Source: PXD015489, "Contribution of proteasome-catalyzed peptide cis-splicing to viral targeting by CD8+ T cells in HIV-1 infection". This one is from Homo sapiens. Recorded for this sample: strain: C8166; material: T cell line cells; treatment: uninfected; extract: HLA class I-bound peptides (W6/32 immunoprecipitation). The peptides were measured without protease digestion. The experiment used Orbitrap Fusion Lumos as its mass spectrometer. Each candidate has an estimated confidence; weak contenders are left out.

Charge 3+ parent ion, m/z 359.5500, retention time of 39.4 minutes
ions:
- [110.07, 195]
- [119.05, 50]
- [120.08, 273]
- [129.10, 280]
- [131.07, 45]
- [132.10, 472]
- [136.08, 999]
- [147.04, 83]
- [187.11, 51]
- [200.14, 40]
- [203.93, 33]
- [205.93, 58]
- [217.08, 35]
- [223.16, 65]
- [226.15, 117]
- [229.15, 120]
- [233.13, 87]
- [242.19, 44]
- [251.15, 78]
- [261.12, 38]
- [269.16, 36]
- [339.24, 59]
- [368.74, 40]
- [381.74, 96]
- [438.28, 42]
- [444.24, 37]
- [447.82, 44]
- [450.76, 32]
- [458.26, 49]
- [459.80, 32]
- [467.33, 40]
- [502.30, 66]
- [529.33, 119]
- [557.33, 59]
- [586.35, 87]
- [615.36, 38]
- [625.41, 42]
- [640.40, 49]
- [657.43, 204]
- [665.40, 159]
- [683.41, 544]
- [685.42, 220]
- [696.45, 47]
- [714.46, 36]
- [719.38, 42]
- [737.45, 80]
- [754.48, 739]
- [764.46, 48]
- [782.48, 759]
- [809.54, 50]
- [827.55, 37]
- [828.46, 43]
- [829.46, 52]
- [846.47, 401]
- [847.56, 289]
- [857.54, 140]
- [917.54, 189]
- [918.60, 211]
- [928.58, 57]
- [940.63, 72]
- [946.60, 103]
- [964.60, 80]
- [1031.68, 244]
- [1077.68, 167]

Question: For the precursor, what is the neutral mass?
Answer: 1075.628 Da, found by subtracting 1.00728 from the m/z and multiplying the difference by 3.

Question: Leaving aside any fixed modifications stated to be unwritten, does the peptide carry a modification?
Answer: No modifications to list.

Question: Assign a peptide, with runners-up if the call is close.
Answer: YPKLKTDVL, probability 98%

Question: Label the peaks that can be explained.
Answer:
136.08: imm. Y
683.41: internal PKLKTD
132.10: y1
846.47: b7
233.13: a2
502.30: b4
339.24: internal PKL
557.33: y5-H2O
829.46: b7-NH3
458.26: internal LKTD
828.46: b7-H2O
467.33: internal PKLK
261.12: b2
444.24: internal KTDV

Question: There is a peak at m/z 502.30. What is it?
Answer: m/z 502.30 = b4; the first 4 residues (YPKL), charge 1+.

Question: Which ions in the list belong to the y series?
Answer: y1.

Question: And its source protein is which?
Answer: Translation initiation factor eIF2B subunit gamma (EIF2B3, Q9NR50), residues 94 to 102.

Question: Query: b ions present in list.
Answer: b2, b4 and b7.